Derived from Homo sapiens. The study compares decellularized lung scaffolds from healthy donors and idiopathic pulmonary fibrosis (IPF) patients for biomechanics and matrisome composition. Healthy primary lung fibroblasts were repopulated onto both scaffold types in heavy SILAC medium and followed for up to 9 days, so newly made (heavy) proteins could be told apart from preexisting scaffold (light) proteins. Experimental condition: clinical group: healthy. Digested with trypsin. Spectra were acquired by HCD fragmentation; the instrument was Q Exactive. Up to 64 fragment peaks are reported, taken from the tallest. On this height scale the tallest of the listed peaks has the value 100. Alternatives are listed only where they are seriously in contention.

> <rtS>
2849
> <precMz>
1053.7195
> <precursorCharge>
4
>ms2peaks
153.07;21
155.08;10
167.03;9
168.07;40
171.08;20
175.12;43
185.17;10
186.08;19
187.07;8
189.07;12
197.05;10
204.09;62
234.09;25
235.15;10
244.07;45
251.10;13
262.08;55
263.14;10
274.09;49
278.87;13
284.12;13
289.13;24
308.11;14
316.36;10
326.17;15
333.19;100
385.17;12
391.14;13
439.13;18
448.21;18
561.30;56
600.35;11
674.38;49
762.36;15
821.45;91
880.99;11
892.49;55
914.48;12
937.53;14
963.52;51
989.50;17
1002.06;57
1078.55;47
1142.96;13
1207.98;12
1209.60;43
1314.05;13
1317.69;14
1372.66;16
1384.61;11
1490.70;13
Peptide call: C[Carbamidomethyl]TFC[Carbamidomethyl]YDVC[Carbamidomethyl]KPDASC[Carbamidomethyl]DQARPPPVQSYMDAAFLLDASR
Certainty: good
Calculated monoisotopic mass: 4210.8315 Da
Protein's organism: Homo sapiens
Peaks accounted for: 175.12 is y1, 187.07 is DA internal, 234.09 is a2, 244.07 is b2-H2O, 251.10 is SY internal, 262.08 is b2, 284.12 is PDA internal, 289.13 is C[Carbamidomethyl]K internal, 308.11 is FC[Carbamidomethyl] internal, 333.19 is y3, 391.14 is b3-H2O, 439.13 is C[Carbamidomethyl]YD internal, 448.21 is y4, 561.30 is y5, 674.38 is y6, 821.45 is y7, 892.49 is y8, 963.52 is y9, 1078.55 is y10, 1209.60 is y11, 1372.66 is y12